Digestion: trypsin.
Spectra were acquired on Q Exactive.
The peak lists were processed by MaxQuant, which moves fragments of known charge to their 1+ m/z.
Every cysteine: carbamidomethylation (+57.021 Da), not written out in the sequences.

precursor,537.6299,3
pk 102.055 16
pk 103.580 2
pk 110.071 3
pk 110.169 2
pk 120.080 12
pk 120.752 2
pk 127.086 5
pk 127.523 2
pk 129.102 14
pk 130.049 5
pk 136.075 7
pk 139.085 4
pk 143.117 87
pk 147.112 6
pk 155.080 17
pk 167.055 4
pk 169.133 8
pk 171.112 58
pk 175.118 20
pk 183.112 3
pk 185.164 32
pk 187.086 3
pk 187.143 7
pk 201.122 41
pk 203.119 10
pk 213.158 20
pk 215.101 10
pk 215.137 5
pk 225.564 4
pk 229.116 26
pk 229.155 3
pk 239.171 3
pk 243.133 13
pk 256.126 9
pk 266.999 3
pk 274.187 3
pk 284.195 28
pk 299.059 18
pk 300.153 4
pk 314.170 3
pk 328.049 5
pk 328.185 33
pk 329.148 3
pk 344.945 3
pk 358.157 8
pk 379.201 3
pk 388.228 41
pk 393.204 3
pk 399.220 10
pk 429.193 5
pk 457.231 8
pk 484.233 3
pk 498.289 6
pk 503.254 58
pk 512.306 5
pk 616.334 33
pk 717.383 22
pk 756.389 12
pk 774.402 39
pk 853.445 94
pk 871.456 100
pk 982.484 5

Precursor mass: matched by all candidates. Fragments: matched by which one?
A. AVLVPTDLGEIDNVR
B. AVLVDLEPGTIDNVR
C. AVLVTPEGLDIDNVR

B; AVLVDLEPGTIDNVR. Counting the matched b and y ions gives 7 for A, 11 for B and 7 for C.

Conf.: high, 99%
Annotated peaks:
175.118 y1
274.187 y2
388.228 y3
503.254 y4
616.334 y5
717.383 y6
774.402 y7
871.456 y8
171.112 b2
284.195 b3
498.289 b5
756.389 y7-18
853.445 y8-18
982.484 y9-18
143.117 a2
127.086 int(PG-28)
155.080 int(PG)
185.164 int(VL-28)
187.143 int(TI-28)
201.122 int(DL-28)
213.158 int(VL)
215.101 int(VD)
215.137 int(TI)
229.116 int(DL)
243.133 int(LE)
256.126 int(PGT)
328.185 int(LVD)
358.157 int(DLE)
102.055 immonium E